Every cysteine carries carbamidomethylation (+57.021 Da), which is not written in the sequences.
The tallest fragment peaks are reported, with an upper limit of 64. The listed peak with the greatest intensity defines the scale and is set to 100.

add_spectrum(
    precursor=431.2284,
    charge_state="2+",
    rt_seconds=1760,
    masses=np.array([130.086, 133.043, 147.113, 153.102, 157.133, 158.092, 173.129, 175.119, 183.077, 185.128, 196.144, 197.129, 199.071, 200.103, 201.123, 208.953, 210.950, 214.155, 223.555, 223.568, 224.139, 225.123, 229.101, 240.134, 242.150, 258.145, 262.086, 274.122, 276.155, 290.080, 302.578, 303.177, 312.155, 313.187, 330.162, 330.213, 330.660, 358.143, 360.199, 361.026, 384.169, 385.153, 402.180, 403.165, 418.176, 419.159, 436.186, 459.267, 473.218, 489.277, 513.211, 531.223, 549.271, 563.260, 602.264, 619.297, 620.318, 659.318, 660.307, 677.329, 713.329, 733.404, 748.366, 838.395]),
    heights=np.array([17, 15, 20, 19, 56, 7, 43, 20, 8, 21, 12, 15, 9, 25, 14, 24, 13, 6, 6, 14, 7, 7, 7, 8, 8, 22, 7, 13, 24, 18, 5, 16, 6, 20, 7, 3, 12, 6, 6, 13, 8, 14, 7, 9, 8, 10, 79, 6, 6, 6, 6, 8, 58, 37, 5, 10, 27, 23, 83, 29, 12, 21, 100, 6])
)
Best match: IAQLCEK, secure
PTMs: only the fixed ones
Backbone bonds with an ion: 6 of 6
Precursor neutral mass: 860.442 Da
Order not fixed by the main ion series: none
Peak identities:
- 748.366: y6
- 660.307: y5-NH3
- 436.186: y3
- 549.271: y4
- 157.133: a2
- 677.329: y5
- 200.103: internal-AQ
- 276.155: y2
- 659.318: y5-H2O
- 258.145: y2-H2O
- 185.128: b2
- 313.187: b3
- 147.113: y1
- 290.080: internal-CE
- 130.086: y1-NH3
- 133.043: C(cam) immonium
- 385.153: internal-LCE-H2O
- 274.122: internal-LC
- 419.159: y3-NH3
- 403.165: internal-LCE
- 242.150: internal-QL
- 418.176: y3-H2O
- 531.223: internal-QLCE
- 330.162: y5-H2O++
- 262.086: internal-CE-CO
- 402.180: internal-QLC
- 214.155: internal-QL-CO
- 473.218: internal-AQLC

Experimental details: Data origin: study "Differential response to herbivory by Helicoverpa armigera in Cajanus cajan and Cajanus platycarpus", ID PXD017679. The material is from Cajanus cajan. Recorded for this sample: material: leaf. The peptides come from proteins digested with trypsin. The mass spectrometer was Q Exactive HF.